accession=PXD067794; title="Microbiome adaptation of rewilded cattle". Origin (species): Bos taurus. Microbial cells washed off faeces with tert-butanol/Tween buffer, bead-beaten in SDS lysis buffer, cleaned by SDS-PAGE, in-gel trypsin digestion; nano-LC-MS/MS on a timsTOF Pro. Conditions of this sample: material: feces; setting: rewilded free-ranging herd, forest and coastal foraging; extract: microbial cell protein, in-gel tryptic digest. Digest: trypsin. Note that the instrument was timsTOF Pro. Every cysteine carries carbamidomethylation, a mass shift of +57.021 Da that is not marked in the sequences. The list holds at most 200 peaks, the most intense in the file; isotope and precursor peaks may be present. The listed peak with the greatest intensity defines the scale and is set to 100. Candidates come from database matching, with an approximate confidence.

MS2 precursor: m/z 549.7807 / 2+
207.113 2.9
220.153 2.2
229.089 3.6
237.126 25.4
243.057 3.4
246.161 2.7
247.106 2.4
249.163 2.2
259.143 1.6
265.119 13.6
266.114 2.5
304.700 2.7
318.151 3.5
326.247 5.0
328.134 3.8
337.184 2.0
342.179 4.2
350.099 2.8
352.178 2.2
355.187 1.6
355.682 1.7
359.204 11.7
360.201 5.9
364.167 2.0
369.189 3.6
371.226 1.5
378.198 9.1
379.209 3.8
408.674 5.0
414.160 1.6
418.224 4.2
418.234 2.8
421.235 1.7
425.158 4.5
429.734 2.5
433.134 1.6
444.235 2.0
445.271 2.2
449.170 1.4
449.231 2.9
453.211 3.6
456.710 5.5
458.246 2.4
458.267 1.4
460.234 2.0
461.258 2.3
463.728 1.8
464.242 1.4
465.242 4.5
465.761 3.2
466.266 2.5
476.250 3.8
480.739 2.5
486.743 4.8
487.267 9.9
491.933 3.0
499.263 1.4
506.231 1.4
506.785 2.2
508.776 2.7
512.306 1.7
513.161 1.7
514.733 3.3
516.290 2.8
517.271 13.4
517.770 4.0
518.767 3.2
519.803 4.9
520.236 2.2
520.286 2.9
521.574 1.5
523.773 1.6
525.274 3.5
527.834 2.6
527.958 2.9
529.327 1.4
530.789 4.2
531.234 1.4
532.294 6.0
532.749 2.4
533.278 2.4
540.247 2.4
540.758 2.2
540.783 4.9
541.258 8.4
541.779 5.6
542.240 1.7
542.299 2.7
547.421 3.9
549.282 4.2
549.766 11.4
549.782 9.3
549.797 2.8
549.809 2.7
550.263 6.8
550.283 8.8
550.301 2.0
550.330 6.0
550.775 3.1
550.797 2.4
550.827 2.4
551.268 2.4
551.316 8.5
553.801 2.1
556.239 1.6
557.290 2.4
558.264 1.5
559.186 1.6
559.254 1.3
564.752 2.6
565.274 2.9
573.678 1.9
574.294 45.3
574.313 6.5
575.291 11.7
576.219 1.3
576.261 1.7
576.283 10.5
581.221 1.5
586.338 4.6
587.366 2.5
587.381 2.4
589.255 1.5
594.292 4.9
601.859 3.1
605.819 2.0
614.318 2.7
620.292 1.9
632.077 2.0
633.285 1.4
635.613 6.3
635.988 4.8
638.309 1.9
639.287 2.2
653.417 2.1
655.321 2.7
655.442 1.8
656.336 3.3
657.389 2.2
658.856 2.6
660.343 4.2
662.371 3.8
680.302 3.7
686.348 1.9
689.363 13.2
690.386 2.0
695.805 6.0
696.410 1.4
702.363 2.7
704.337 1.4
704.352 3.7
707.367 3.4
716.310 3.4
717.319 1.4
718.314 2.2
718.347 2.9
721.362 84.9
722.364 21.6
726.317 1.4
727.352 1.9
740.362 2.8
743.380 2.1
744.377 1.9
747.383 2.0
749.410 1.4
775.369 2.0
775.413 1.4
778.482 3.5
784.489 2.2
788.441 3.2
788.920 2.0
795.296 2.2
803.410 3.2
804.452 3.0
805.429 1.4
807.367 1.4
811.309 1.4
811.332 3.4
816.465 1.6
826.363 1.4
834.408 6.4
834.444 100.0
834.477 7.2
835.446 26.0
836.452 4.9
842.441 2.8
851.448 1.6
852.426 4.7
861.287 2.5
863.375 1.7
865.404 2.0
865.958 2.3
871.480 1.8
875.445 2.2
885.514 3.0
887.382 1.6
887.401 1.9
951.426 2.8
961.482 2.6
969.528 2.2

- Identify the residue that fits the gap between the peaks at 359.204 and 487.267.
  gap=128.063; residue=glutamine (Q); residue mass=128.059

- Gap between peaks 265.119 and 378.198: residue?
  Gap 113.079: leucine or isoleucine (L/I), residue mass 113.084.

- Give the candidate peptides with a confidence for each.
  TYLFSQPSR
Confidence: 98%
Next best: none in contention

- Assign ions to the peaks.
  237.126: a2, 247.106: b2-18, 265.119: b2, 342.179: y3-17, 352.178: y6-18^2+, 359.204: y3, 378.198: b3, 476.250: int. LFSQ, 487.267: y4, 499.263: y8^2+, 525.274: b4, 540.783: precursor-18^2+, 549.782: precursor^2+, 574.294: y5, 594.292: b5-18, 704.337: y6-17, 721.362: y6, 722.364: y6 isotope, 740.362: b6, 834.444: y7, 835.446: y7 isotope, 836.452: y7 2nd isotope